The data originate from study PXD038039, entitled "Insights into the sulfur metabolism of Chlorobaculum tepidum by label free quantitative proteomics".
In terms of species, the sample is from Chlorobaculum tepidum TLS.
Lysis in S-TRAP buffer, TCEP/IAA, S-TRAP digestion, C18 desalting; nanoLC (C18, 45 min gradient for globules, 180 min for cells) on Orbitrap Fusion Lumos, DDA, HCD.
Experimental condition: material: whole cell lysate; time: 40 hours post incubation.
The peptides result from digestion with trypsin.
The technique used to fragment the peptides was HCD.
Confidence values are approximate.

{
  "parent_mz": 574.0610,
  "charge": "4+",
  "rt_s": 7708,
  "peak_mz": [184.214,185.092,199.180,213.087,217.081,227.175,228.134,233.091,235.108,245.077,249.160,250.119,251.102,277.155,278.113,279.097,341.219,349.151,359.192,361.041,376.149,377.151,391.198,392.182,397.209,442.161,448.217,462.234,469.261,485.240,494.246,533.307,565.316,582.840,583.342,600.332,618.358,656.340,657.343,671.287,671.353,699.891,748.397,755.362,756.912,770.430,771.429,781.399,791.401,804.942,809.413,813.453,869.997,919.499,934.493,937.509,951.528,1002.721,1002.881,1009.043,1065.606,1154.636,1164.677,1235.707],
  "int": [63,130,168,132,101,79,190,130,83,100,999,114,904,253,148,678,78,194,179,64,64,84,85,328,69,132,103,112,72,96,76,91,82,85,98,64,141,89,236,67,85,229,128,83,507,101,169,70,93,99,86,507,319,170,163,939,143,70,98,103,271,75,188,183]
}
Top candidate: LYDYLINYAVKPERPVPDK 0.99
Modified residues: none
Bond coverage: 11 of 18
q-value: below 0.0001
Protein match: Citrate lyase, subunit2 (CT1088, Q8KDG2)
Protein positions: 591-609
Protein's organism: Chlorobaculum tepidum
Measured neutral mass: 2292.215 Da
Order taken from the database: L1-Y2, P12-V16, P17-K19
Peak identities: 359.192 (y_3); 937.509 (y_8); 469.261 (y_8^2); 1065.606 (y_9); 533.307 (y_9^2); 1164.677 (y_10); 582.840 (y_10^2); 1235.707 (y_11); 618.358 (y_11^2); 699.891 (y_12^2); 756.912 (y_13^2); 813.453 (y_14^2); 869.997 (y_15^2); 951.528 (y_16^2); 1009.043 (y_17^2); 277.155 (b_2); 392.182 (b_3); 919.499 (y_8-H2O); 748.397 (y_13-NH3^2); 804.942 (y_14-NH3^2); 249.160 (a_2); 185.092 (internal-PD-CO); 199.180 (internal-LI-CO); 213.087 (internal-PD); 227.175 (internal-LI); 228.134 (internal-IN); 235.108 (internal-YA); 250.119 (internal-NY-CO); 251.102 (internal-YD-CO); 278.113 (internal-NY); 279.097 (internal-YD); 341.219 (internal-LIN); 349.151 (internal-NYA); 391.198 (internal-INY); 442.161 (internal-YDY); 448.217 (internal-NYAV); 462.234 (internal-INYA); 583.342 (y_10^2 M+1)